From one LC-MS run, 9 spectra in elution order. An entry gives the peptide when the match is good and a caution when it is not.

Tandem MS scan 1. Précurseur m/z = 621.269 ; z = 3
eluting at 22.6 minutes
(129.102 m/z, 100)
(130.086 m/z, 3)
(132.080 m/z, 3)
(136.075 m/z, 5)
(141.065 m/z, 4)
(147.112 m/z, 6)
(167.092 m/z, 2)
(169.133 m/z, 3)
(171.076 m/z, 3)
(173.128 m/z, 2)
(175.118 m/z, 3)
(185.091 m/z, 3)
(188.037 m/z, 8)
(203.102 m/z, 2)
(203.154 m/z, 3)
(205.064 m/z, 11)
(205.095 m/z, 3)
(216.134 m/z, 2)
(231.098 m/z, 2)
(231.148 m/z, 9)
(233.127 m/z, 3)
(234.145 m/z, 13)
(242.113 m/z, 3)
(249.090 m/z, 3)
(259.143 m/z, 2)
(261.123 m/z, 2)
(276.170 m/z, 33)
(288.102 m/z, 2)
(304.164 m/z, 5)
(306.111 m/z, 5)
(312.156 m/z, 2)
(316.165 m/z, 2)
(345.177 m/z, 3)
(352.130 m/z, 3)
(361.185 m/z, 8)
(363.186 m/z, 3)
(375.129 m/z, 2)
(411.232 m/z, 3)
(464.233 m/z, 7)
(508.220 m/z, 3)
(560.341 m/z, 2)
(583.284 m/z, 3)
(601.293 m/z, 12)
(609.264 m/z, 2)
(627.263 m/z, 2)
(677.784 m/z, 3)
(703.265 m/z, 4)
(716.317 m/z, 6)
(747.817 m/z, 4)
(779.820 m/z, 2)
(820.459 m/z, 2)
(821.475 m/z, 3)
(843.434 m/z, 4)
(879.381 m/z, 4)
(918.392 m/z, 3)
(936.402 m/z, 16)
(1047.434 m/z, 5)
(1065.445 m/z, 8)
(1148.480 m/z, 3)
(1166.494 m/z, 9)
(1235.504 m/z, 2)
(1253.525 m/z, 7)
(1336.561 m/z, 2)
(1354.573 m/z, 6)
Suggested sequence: (cam)-VFGM(ox)TSTEGYDHTESK - moderate, 70%
Peak labels:
129.102  a_1
276.170  a_2
936.402  y_8
234.145  y_2
601.293  y_5
205.064  int GM(ox)
1166.494  y_10
361.185  b_3
1065.445  y_9
1253.525  y_11
464.233  y_4
716.317  y_6
1354.573  y_12
147.112  y_1
136.075  immonium Y
304.164  b_2
306.111  int GM(ox)T
1047.434  y_9-H2O
879.381  y_7
747.817  y_14-CH4SO++
677.784  y_12++
508.220  b_4
130.086  y_1-NH3
583.284  y_5-H2O
205.095  int FG
352.130  int FGM(ox)
918.392  y_8-H2O
363.186  y_3
345.177  y_3-H2O
249.090  int M(ox)T
1148.480  y_10-H2O
231.098  int TE
627.263  y_11++
216.134  y_2-H2O
779.820  y_14++
1336.561  y_12-H2O
1235.504  y_11-H2O
288.102  int GM(ox)T-H2O
609.264  b_5
203.102  int TE-CO

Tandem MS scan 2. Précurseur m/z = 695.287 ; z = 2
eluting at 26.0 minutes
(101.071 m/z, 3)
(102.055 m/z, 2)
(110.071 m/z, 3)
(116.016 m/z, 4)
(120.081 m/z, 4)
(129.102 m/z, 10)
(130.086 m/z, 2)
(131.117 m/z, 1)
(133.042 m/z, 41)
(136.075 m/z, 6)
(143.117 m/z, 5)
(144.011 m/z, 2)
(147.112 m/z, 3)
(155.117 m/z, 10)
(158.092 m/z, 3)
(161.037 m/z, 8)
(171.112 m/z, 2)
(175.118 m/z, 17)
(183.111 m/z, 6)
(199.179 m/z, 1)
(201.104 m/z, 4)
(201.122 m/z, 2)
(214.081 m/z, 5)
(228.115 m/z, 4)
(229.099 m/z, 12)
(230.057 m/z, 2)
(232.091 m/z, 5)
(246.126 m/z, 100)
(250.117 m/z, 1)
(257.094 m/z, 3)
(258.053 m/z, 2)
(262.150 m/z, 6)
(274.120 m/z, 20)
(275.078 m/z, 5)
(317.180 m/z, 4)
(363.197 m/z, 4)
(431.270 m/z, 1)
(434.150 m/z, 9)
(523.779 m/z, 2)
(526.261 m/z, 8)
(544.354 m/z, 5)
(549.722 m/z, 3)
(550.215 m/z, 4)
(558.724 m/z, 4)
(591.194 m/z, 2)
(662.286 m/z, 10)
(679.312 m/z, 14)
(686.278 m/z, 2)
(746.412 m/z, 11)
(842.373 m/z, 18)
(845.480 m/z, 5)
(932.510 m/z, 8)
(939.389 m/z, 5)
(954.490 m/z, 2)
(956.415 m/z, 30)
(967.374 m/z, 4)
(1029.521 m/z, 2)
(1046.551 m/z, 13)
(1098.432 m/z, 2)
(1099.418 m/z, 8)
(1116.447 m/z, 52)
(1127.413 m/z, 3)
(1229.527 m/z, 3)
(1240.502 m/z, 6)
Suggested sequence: C(cam)LC(cam)NYH(ox)YTSR - strong, 90%
Modified residues: carbamidomethylation on C1, carbamidomethylation on C3 and oxidation on H6
Theoretical neutral mass: 1388.5602 Da
Backbone bonds with an ion: 9 of 9
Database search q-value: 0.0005
Peak labels:
246.126  a_2
1116.447  y_8
133.042  a_1
956.415  y_7
274.120  b_2
842.373  y_6
175.118  y_1
679.312  y_5
662.286  y_5-NH3
434.150  b_3
1099.418  y_8-NH3
526.261  y_4
136.075  immonium Y
262.150  y_2
275.078  int C(cam)N
939.389  y_7-NH3
550.215  y_8-NH3++
363.197  y_3
558.724  y_8++
549.722  y_8-H2O++
110.071  immonium H
1229.527  y_9
158.092  y_1-NH3
1098.432  y_8-H2O
686.278  precursor-H2O++
591.194  int C(cam)NYH(ox)

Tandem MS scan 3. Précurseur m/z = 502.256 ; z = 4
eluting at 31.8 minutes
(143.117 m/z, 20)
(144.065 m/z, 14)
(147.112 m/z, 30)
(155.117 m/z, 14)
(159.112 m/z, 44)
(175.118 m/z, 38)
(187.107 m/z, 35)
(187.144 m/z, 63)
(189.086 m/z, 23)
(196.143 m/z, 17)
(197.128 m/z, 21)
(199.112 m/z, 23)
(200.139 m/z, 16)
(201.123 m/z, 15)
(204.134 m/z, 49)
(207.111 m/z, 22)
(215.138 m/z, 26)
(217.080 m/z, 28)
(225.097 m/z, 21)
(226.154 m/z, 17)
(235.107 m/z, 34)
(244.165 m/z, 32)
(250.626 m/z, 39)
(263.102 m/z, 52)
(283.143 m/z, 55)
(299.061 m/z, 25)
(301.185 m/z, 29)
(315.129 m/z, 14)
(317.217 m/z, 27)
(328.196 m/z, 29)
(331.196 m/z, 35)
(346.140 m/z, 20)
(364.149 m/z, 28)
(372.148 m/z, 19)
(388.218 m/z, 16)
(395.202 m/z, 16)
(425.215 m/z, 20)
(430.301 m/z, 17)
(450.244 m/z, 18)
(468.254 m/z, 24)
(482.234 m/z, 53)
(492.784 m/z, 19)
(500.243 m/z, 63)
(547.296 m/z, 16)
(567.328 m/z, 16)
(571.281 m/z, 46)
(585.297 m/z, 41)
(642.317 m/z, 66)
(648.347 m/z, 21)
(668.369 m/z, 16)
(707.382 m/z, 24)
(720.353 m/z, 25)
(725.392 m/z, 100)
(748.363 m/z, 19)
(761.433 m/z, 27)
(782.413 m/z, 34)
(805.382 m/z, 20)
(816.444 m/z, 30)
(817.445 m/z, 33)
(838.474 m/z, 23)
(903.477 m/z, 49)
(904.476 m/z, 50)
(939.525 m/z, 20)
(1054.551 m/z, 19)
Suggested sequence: no reliable match

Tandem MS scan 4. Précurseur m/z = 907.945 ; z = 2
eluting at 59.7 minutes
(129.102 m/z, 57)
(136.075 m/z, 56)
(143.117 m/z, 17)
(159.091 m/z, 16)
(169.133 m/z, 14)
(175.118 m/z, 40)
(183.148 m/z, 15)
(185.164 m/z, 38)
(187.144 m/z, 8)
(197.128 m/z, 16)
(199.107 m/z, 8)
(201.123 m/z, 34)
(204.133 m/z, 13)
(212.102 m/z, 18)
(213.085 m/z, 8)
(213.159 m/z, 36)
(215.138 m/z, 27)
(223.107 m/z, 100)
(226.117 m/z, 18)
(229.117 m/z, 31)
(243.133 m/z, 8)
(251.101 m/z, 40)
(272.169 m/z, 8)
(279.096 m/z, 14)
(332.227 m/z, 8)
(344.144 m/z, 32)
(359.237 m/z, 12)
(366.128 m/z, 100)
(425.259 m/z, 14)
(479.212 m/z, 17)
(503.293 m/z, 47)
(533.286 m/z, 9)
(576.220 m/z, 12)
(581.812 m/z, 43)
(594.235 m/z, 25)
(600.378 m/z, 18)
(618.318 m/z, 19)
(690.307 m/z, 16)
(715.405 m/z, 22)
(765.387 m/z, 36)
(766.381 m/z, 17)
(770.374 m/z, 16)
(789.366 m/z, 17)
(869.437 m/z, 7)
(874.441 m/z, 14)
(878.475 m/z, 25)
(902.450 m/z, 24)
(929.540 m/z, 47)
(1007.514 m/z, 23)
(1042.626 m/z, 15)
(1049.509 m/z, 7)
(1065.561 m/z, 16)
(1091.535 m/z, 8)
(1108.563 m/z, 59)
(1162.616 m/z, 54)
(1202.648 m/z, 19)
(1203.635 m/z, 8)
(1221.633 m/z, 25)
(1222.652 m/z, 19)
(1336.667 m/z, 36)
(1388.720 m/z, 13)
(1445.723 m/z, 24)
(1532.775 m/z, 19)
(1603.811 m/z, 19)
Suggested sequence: SYDLDITEIFDGNK(cam)K - moderate, 65%; or SYDLDITEIFDGNKK(cam) - very weak, 5%
The doubt is over which residue is modified.
Peak labels (top candidate):
366.128  b_3
223.107  a_2
1108.563  y_9
129.102  y_1-H2O
136.075  immonium Y
503.293  y_4
251.101  b_2
1336.667  y_11
765.387  y_6
201.123  int DL-CO
344.144  int DLD
229.117  int DL
215.138  int IT
878.475  y_7
1221.633  y_10
594.235  b_5
1007.514  y_8
618.318  y_5
479.212  b_4
197.128  int IT-H2O
279.096  int YD
576.220  b_5-H2O
187.144  int IT-CO
243.133  int EI
332.227  y_2
1091.535  y_9-NH3
1203.635  y_10-H2O

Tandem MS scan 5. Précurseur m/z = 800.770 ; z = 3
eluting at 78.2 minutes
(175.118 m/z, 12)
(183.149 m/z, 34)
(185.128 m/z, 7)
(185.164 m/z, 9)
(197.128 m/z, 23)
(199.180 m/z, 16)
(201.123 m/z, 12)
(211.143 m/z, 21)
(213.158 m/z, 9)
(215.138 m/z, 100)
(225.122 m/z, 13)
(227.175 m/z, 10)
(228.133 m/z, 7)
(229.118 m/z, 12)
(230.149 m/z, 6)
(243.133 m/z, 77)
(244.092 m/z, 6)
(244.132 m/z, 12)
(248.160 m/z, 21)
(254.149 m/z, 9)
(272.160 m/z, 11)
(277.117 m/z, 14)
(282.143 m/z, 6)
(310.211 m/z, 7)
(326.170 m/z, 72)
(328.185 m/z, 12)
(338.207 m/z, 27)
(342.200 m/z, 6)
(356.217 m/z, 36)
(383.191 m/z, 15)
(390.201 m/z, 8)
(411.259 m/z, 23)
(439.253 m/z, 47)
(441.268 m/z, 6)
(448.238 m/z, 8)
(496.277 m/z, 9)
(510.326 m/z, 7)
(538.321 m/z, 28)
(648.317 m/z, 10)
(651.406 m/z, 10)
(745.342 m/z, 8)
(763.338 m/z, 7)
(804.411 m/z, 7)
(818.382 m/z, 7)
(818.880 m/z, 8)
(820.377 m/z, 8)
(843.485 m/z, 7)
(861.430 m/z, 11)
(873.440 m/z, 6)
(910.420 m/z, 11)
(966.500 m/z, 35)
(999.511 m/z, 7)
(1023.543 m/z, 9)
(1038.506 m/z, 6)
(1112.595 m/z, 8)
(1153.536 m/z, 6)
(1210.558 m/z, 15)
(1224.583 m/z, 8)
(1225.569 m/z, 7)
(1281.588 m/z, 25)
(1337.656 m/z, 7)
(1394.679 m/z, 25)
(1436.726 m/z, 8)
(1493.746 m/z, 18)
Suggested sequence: EILLPIDIVIAD(cam)KFDAEAETK - moderate, 70%
Peak labels:
215.138  a_2
243.133  b_2
326.170  int PID
439.253  int LPID
356.217  b_3
966.500  y_17++
183.149  int LP-CO
538.321  int PIDIV
338.207  b_3-H2O
1394.679  y_12
1281.588  y_11
211.143  int LP
248.160  y_2
1493.746  y_13
199.180  int IL-CO
1210.558  y_10
225.122  b_2-H2O
229.118  int ID
201.123  int ID-CO
328.185  int DIV
861.430  y_15++
910.420  y_8
227.175  int IL
648.317  y_6
651.406  int PIDIVI
213.158  int IV
185.164  int IV-CO
448.238  y_4
745.342  y_7-H2O
763.338  y_7
185.128  int IA
441.268  int IDIV
1038.506  y_9
342.200  int IDI
244.092  int AD(cam)
230.149  y_2-H2O

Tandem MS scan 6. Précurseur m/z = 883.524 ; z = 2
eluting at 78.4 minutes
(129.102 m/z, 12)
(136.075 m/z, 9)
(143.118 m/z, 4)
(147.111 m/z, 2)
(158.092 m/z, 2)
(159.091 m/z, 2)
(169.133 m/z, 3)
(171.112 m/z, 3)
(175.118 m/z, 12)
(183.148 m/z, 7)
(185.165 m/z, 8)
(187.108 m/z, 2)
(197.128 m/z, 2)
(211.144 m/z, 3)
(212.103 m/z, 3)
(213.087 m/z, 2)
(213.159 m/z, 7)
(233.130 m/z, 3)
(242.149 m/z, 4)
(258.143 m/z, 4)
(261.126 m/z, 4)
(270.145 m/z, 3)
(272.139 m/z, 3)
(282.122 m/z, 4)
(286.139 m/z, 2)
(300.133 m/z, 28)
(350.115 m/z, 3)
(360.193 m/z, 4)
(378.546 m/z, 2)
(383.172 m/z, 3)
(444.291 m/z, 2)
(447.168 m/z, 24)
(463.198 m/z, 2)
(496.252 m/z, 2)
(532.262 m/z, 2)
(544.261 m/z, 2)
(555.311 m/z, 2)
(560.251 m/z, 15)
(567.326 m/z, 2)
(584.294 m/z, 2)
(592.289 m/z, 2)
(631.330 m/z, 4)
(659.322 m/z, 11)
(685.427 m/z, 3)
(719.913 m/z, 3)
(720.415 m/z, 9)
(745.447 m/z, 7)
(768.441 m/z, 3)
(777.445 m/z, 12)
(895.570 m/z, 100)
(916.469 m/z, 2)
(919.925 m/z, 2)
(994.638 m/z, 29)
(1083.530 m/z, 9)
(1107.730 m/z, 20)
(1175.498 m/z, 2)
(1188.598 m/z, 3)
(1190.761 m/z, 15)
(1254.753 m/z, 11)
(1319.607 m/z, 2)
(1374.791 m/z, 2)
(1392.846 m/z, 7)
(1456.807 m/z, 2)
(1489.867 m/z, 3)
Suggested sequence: IVPW(ox)M(ox)IVPLIQGVLR - moderate, 70%; or IVP(ox)WM(ox)IVPLIQGVLR - very weak, 5%
The doubt is over which residue is modified.
Peak labels (top candidate):
895.570  y_8
994.638  y_9
300.133  int PW(ox)
447.168  int PW(ox)M(ox)
1107.730  y_10
1190.761  y_11-CH4SO
560.251  int PW(ox)M(ox)I
777.445  y_13++
175.118  y_1
1254.753  y_11
659.322  b_5
185.165  a_2
213.159  b_2
745.447  y_13-CH4SO++
183.148  int PL-CO
242.149  int IQ
261.126  int M(ox)I
360.193  int M(ox)IV
631.330  a_5
685.427  y_6
350.115  int W(ox)M(ox)
233.130  int M(ox)I-CO
272.139  int PW(ox)-CO
211.144  int PL
169.133  int VP-CO
158.092  y_1-NH3
159.091  immonium W
444.291  y_4
463.198  int W(ox)M(ox)I
197.128  int VP

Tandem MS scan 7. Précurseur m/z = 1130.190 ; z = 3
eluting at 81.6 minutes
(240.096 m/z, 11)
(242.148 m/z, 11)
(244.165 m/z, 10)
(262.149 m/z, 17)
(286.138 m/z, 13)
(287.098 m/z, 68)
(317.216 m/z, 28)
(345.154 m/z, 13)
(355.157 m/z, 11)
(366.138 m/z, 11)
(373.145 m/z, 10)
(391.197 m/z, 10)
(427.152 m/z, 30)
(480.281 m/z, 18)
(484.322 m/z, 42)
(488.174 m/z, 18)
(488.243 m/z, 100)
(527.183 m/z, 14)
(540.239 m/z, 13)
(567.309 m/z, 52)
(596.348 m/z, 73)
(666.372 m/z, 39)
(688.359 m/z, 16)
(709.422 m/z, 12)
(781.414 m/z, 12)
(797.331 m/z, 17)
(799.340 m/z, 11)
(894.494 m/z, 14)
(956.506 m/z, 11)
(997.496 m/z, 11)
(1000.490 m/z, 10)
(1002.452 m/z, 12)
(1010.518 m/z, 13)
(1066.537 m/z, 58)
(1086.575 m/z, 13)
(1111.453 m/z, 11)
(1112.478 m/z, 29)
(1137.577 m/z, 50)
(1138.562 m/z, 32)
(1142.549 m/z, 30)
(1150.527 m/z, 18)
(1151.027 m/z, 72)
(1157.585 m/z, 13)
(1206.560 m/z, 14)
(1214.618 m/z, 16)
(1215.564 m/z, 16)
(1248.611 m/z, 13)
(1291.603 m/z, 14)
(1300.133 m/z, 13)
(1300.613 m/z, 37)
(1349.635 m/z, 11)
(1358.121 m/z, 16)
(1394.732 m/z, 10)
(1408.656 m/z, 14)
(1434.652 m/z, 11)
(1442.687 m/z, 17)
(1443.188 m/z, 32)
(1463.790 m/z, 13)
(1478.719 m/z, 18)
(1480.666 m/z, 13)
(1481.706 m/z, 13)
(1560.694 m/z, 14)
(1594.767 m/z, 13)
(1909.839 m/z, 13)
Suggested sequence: DGNFAGLDGLEPTVAWENSQQAGDLDVSYGIK with a sodium ion in place of a proton (+21.982 Da); the site is not settled - weak, 40%
Peak labels:
287.098  b_3
1066.537  y_10
567.309  y_5
1137.577  y_11
666.372  y_6
1443.188  y_27++ isotope
317.216  y_3
480.281  y_4
488.174  b_5-NH3
1442.687  y_27++
688.359  y_13-H2O++
894.494  y_8
1206.560  y_22-NH3++
1408.656  b_14
1291.603  y_24-NH3++
286.138  int GLD
1248.611  y_12-NH3
1300.133  y_24++
1594.767  y_15
781.414  y_7
1111.453  b_11
242.148  int AGL

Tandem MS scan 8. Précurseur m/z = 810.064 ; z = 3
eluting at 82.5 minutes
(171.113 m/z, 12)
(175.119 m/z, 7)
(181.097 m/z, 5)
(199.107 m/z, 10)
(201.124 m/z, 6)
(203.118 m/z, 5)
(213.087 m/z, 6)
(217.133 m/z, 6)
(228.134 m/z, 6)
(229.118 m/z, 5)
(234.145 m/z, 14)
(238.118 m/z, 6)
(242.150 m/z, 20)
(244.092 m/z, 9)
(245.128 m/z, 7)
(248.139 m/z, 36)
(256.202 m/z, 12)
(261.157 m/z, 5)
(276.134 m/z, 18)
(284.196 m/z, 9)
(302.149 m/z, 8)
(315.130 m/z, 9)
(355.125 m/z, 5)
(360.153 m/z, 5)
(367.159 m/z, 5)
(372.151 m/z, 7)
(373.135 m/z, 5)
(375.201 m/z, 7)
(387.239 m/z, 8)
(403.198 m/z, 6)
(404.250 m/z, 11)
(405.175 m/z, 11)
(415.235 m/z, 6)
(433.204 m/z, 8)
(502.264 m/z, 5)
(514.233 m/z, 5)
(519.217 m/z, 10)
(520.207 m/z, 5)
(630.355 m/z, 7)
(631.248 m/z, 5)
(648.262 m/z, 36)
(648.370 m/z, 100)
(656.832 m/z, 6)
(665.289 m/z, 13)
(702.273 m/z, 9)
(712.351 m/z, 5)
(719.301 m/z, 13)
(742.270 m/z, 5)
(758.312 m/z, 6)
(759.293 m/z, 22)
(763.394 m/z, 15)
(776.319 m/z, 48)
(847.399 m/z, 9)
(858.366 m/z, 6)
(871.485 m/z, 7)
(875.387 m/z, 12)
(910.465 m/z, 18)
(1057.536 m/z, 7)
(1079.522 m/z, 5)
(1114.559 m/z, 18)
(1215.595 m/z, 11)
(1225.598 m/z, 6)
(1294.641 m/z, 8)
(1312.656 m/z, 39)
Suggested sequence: (cam)-AFENEAGVIQPTGFFDPFGLSK - moderate, 70%
Peak labels:
648.370  y_6
776.319  b_7
1312.656  y_12
648.262  b_5
248.139  a_2
759.293  b_7-NH3
242.150  int IQ
276.134  b_2
1114.559  y_10
910.465  y_8
763.394  y_7
234.145  y_2
719.301  b_6
665.289  int PTGFFD
875.387  b_8
171.113  int GL
405.175  b_3
1215.595  y_11
404.250  y_4
519.217  b_4
199.107  int PT
847.399  a_8
244.092  int EN
315.130  int NEA
702.273  b_6-NH3
302.149  int PFG
1294.641  y_12-H2O
630.355  y_6-H2O
1057.536  y_9
245.128  int PF
372.151  int NEAG
758.312  b_7-H2O
858.366  b_8-NH3
228.134  int AGV
415.235  int PFGL
201.124  int LS
403.198  int PTGF
213.087  int DP
656.832  y_12++
217.133  int PF-CO
360.153  int FDP
712.351  y_13-NH3++
502.264  int PFGLS
373.135  int ENE
181.097  int PT-H2O
520.207  int FENE
355.125  int ENE-H2O

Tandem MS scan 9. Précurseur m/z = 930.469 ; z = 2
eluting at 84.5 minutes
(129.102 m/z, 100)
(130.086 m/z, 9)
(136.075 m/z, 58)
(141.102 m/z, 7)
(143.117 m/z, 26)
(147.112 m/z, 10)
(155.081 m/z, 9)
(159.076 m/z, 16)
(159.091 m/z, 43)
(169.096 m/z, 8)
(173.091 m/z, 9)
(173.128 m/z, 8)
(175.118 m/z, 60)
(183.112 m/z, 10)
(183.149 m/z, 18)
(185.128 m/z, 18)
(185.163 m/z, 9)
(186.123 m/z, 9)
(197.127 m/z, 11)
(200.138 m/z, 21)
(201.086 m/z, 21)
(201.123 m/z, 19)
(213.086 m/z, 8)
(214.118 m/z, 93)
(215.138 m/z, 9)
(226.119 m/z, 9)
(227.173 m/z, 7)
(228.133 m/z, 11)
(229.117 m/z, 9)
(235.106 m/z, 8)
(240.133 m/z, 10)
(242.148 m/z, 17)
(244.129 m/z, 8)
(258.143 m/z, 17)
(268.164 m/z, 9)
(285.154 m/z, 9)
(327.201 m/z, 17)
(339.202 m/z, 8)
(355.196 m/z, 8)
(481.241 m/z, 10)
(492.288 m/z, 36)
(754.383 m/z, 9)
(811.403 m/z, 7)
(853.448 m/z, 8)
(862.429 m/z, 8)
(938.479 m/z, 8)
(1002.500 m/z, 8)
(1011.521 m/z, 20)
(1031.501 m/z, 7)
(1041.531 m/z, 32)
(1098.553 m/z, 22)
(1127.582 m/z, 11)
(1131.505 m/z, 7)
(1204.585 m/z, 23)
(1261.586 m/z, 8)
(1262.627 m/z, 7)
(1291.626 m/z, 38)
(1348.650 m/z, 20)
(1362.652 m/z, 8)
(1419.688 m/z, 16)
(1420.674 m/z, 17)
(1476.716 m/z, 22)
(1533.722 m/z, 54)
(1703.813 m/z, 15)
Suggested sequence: (cam)-VGLGGGASYSTVFDAFVR - moderate, 80%
Peak labels:
129.102  a_1
214.118  b_2
175.118  y_1
136.075  immonium Y
1533.722  y_15
1291.626  y_11
492.288  y_4
1041.531  y_9
1204.585  y_10
1476.716  y_14
201.123  int TV
327.201  b_3
159.076  int AS
1419.688  y_13
1703.813  y_17
228.133  int GLG
183.112  int TV-H2O
285.154  int GLGG
754.383  y_6
186.123  a_2
1362.652  y_12
173.128  int TV-CO
853.448  y_7

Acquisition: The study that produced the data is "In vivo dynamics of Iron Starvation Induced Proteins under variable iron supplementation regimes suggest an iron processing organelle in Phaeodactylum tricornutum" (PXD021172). Species sampled: Phaeodactylum tricornutum. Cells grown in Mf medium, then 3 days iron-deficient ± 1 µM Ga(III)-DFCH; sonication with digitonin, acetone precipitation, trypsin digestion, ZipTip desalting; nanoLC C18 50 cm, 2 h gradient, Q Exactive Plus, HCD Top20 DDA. Recorded for this sample: material: cells. The protease here was trypsin. The mass spectrometer used for acquisition was Q Exactive Plus.